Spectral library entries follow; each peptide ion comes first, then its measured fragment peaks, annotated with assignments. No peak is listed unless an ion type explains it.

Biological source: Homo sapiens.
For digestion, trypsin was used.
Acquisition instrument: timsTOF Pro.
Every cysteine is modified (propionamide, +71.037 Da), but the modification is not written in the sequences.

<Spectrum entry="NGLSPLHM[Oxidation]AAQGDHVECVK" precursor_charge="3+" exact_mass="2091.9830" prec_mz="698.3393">
<data>
<p mass_to_charge="285.157" intensity="15" annotation="b3"/>
<p mass_to_charge="372.188" intensity="5" annotation="b4"/>
<p mass_to_charge="420.232" intensity="4" annotation="y3"/>
<p mass_to_charge="479.228" intensity="5" annotation="y8^2+"/>
<p mass_to_charge="549.268" intensity="16" annotation="y4"/>
<p mass_to_charge="637.316" intensity="11" annotation="int(PLHM[Oxidation]AA)"/>
<p mass_to_charge="648.340" intensity="12" annotation="y5"/>
<p mass_to_charge="677.003" intensity="7" annotation="parent-CH4SO^3+"/>
<p mass_to_charge="785.391" intensity="11" annotation="y6"/>
<p mass_to_charge="873.460" intensity="7" annotation="b9-CH4SO"/>
<p mass_to_charge="957.435" intensity="10" annotation="y8"/>
<p mass_to_charge="1156.543" intensity="9" annotation="y10"/>
<p mass_to_charge="1227.579" intensity="10" annotation="y11"/>
<p mass_to_charge="1447.668" intensity="22" annotation="y13-CH4SO"/>
<p mass_to_charge="1511.677" intensity="15" annotation="y13"/>
<p mass_to_charge="1624.755" intensity="10" annotation="y14"/>
<p mass_to_charge="1657.814" intensity="23" annotation="y15-CH4SO"/>
<p mass_to_charge="1703.804" intensity="10" annotation="y15-H2O"/>
<p mass_to_charge="1721.809" intensity="26" annotation="y15"/>
<p mass_to_charge="1744.848" intensity="35" annotation="y16-CH4SO"/>
<p mass_to_charge="1808.846" intensity="69" annotation="y16"/>
<p mass_to_charge="1921.922" intensity="8" annotation="y17"/>
<p mass_to_charge="1960.934" intensity="5" annotation="y18-H2O"/>
<p mass_to_charge="1978.957" intensity="19" annotation="y18"/>
<p mass_to_charge="2092.994" intensity="100" annotation="parent"/>
</data>
</Spectrum>
Posterior probability: 99%

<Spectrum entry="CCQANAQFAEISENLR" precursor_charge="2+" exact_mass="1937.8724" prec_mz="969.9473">
<data>
<p mass_to_charge="349.104" intensity="3" annotation="b2"/>
<p mass_to_charge="402.242" intensity="3" annotation="y3"/>
<p mass_to_charge="477.160" intensity="8" annotation="b3"/>
<p mass_to_charge="548.198" intensity="14" annotation="b4"/>
<p mass_to_charge="618.319" intensity="31" annotation="y5"/>
<p mass_to_charge="645.213" intensity="3" annotation="b5-NH3"/>
<p mass_to_charge="662.238" intensity="3" annotation="b5"/>
<p mass_to_charge="731.404" intensity="7" annotation="y6"/>
<p mass_to_charge="733.281" intensity="10" annotation="b6"/>
<p mass_to_charge="844.311" intensity="3" annotation="b7-NH3"/>
<p mass_to_charge="860.445" intensity="14" annotation="y7"/>
<p mass_to_charge="861.336" intensity="12" annotation="b7"/>
<p mass_to_charge="931.488" intensity="21" annotation="y8"/>
<p mass_to_charge="1008.393" intensity="3" annotation="b8"/>
<p mass_to_charge="1078.549" intensity="8" annotation="y9"/>
<p mass_to_charge="1079.557" intensity="10" annotation="y9 13C"/>
<p mass_to_charge="1206.609" intensity="16" annotation="y10"/>
<p mass_to_charge="1277.645" intensity="9" annotation="y11"/>
<p mass_to_charge="1391.703" intensity="3" annotation="y12"/>
<p mass_to_charge="1938.879" intensity="100" annotation="parent"/>
</data>
</Spectrum>
Posterior probability: 99%